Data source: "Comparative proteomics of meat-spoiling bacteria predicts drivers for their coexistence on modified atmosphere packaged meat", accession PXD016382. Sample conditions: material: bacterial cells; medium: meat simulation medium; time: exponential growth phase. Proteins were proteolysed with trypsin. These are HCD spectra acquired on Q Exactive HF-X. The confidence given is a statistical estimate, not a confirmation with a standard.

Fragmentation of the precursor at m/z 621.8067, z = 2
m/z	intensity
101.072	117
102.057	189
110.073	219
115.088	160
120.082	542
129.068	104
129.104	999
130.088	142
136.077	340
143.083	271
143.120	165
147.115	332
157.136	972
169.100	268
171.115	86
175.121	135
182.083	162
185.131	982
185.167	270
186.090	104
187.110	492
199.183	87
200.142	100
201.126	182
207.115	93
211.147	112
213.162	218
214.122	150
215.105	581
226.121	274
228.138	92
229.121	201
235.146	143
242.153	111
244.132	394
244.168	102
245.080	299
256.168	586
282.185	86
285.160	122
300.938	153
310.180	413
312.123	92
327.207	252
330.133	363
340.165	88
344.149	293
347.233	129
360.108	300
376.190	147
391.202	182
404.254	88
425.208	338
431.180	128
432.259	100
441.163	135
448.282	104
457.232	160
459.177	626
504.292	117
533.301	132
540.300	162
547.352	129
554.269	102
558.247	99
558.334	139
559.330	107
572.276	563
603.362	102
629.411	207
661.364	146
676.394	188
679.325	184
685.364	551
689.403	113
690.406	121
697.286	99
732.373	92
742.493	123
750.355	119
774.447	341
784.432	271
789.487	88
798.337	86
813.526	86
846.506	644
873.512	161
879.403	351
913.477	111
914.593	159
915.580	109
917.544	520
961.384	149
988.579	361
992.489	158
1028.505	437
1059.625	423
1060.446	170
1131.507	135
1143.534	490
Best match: VDDEVLFDKY, 99%
Modifications: none; Elemental formula: C57H83N11O20; Matched intensity: 34%; Cleavages seen: 9 of 9; From protein: Co-chaperonin GroES (groES, A0AB35G1H9); Position in protein: 60-69; Organism: Leuconostoc gelidum; Stretches of unproven order: none
Interpreted peaks:
m/z 102.06: immonium E
m/z 120.08: immonium F
m/z 136.08: immonium Y
m/z 182.08: y1
m/z 187.11: a2
m/z 215.11: b2
m/z 310.18: y2
m/z 312.12: b3-H2O
m/z 330.13: b3
m/z 344.15: int. DEV
m/z 360.11: int. DDE
m/z 376.19: int. LFD
m/z 391.20: int. FDK
m/z 425.21: y3
m/z 431.18: a4
m/z 441.16: b4-H2O
m/z 457.23: int. DEVL
m/z 459.18: b4
m/z 554.27: y4-H2O
m/z 558.25: b5
m/z 572.28: y4
m/z 685.36: y5
m/z 784.43: y6
m/z 913.48: y7
m/z 1028.51: y8
m/z 1143.53: y9